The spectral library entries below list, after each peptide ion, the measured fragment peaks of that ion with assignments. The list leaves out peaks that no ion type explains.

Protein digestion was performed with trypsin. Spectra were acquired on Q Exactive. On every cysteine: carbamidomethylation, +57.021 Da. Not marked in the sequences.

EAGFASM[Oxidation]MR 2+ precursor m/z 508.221
112.086; 4 <immonium R-NH3>
120.081; 100 <immonium F>
158.092; 4 <y1-NH3>
173.092; 21 <a2>
175.118; 20 <y1>
177.102; 26 <int(GF-CO)>
183.076; 22 <b2-H2O>
191.117; 3 <int(FA-CO)>
201.086; 3 <b2>
205.097; 7 <int(GF)>
219.112; 2 <int(FA)>
240.097; 1 <b3-H2O>
258.107; 1 <b3>
289.131; 5 <y2-NH3>
306.159; 6 <y2>
387.164; 2 <b4-H2O>
389.193; 2 <y3-CH4SO>
453.195; 4 <y3>
476.228; 26 <y4-CH4SO>
540.225; 18 <y4>
547.265; 54 <y5-CH4SO>
611.263; 26 <y5>
694.328; 7 <y6-CH4SO>
751.358; 18 <y7-CH4SO>
815.347; 6 <y7>
Confidence: 0.98

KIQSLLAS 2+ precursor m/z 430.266
60.045; 15 <immonium S>
84.045; 3 <immonium Q-NH3>
84.081; 34 <immonium K-NH3>
86.097; 100 <immonium L/I>
88.040; 7 <y1-H2O>
106.050; 40 <y1>
157.134; 3 <int(LA-CO)>
159.077; 12 <y2-H2O>
173.129; 7 <int(SL-CO)>
177.087; 15 <y2>
183.113; 6 <int(SL-H2O)>
185.129; 3 <int(LA)>
201.124; 7 <int(SL)>
214.192; 3 <a2>
216.098; 2 <int(QS)>
242.187; 3 <b2>
311.173; 5 <int(IQS-H2O)>
314.207; 4 <int(SLL)>
329.182; 10 <int(IQS)>
352.235; 4 <b3-H2O>
370.246; 5 <b3>
439.267; 5 <b4-H2O>
442.268; 5 <int(IQSL)>
457.278; 7 <b4>
542.367; 6 <a5>
552.350; 6 <b5-H2O>
553.334; 2 <b5-NH3>
570.362; 27 <b5>
655.451; 6 <a6>
683.444; 14 <b6>
Confidence: 0.99

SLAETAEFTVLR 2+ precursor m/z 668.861
102.055; 4 <immonium E>
120.081; 24 <immonium F>
158.094; 3 <y1-NH3>
173.093; 14 <int(TA)>
173.129; 100 <a2>
175.120; 20 <y1>
185.165; 12 <int(VL-CO)>
201.087; 15 <int(AE)>
201.123; 56 <b2>
213.160; 7 <int(VL)>
272.161; 12 <b3>
284.124; 7 <int(AET-H2O)>
302.134; 7 <int(AET)>
488.317; 7 <y4>
635.384; 20 <y5>
764.426; 32 <y6>
835.474; 37 <y7>
936.520; 44 <y8>
1047.534; 7 <y9-H2O>
1065.555; 34 <y9>
1136.594; 52 <y10>
Confidence: 0.99

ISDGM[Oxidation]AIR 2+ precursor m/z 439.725
158.093; 2 <y1-NH3>
173.129; 16 <a2>
175.119; 15 <y1>
183.113; 1 <b2-H2O>
201.123; 7 <b2>
260.090; 1 <int(SDG)>
271.176; 5 <y2-NH3>
288.203; 2 <y2>
342.213; 1 <y3-NH3>
359.240; 7 <y3>
499.300; 43 <y5-CH4SO>
563.300; 15 <y5>
614.327; 40 <y6-CH4SO>
678.324; 16 <y6>
701.357; 100 <y7-CH4SO>
765.356; 34 <y7>
Confidence: 0.99

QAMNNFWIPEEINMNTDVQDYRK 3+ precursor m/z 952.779
199.108; 2 <int(PE-CO)>
227.103; 7 <int(PE)>
331.144; 3 <b3>
356.145; 13 <int(PEE)>
376.163; 4 <int(NNF)>
448.198; 3 <int(NFW)>
466.278; 14 <y3>
469.231; 5 <int(IPEE)>
542.204; 7 <b5-NH3>
581.307; 2 <y4>
583.275; 2 <int(PEEIN)>
689.272; 18 <b6-NH3>
692.331; 2 <y11^2+>
709.364; 8 <y5>
808.431; 13 <y6>
874.368; 5 <b7-H2O>
875.350; 6 <b7-NH3>
923.462; 7 <y7>
987.451; 17 <b8-H2O>
1005.470; 2 <b8>
1024.514; 7 <y8>
1120.523; 3 <y9-H2O>
1138.550; 25 <y9>
1269.592; 14 <y10>
1366.605; 2 <y11-NH3>
1383.638; 16 <y11>
1496.716; 10 <y12>
1625.755; 8 <y13>
1833.834; 11 <y15-H2O>
1851.853; 100 <y15>
1964.933; 8 <y16>
Confidence: 0.99